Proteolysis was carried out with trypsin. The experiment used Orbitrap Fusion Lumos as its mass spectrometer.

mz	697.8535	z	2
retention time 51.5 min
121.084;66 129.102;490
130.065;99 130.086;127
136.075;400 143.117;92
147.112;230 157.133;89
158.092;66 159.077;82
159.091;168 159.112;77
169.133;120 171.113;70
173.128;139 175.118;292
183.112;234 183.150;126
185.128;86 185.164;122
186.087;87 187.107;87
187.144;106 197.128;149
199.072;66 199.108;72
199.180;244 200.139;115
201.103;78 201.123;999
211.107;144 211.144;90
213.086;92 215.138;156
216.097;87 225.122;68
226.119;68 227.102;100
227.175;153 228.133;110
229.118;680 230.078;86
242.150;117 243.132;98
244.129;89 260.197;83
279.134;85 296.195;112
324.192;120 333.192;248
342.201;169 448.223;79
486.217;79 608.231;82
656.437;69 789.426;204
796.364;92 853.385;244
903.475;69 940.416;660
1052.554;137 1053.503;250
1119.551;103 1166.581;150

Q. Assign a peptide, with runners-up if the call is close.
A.
- EVLLSGSFNDWK (confident)

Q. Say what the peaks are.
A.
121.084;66 [n/a] 129.102;490 [y1-H2O]
130.065;99 [n/a] 130.086;127 [y1-NH3]
136.075;400 [n/a] 143.117;92 [n/a]
147.112;230 [y1] 157.133;89 [n/a]
158.092;66 [n/a] 159.077;82 [n/a]
159.091;168 [imm W] 159.112;77 [n/a]
169.133;120 [n/a] 171.113;70 [n/a]
173.128;139 [n/a] 175.118;292 [n/a]
183.112;234 [n/a] 183.150;126 [n/a]
185.128;86 [n/a] 185.164;122 [n/a]
186.087;87 [n/a] 187.107;87 [n/a]
187.144;106 [n/a] 197.128;149 [n/a]
199.072;66 [n/a] 199.108;72 [n/a]
199.180;244 [int(LL-CO)] 200.139;115 [n/a]
201.103;78 [n/a] 201.123;999 [a2]
211.107;144 [b2-H2O] 211.144;90 [n/a]
213.086;92 [n/a] 215.138;156 [n/a]
216.097;87 [n/a] 225.122;68 [n/a]
226.119;68 [n/a] 227.102;100 [n/a]
227.175;153 [int(LL)] 228.133;110 [n/a]
229.118;680 [b2] 230.078;86 [int(ND)]
242.150;117 [n/a] 243.132;98 [n/a]
244.129;89 [n/a] 260.197;83 [n/a]
279.134;85 [n/a] 296.195;112 [n/a]
324.192;120 [b3-H2O] 333.192;248 [y2]
342.201;169 [b3] 448.223;79 [y3]
486.217;79 [n/a] 608.231;82 [n/a]
656.437;69 [n/a] 789.426;204 [n/a]
796.364;92 [y6] 853.385;244 [y7]
903.475;69 [n/a] 940.416;660 [y8]
1052.554;137 [n/a] 1053.503;250 [y9]
1119.551;103 [n/a] 1166.581;150 [y10]

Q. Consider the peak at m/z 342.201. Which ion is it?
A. m/z 342.201 corresponds to b3, i.e. the first 3 residues (EVL), charge 1+.

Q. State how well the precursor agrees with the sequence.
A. Computed m/z 697.8512, giving +3.3 ppm error.

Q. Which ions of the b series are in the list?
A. b2 and b3.

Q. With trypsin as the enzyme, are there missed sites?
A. None.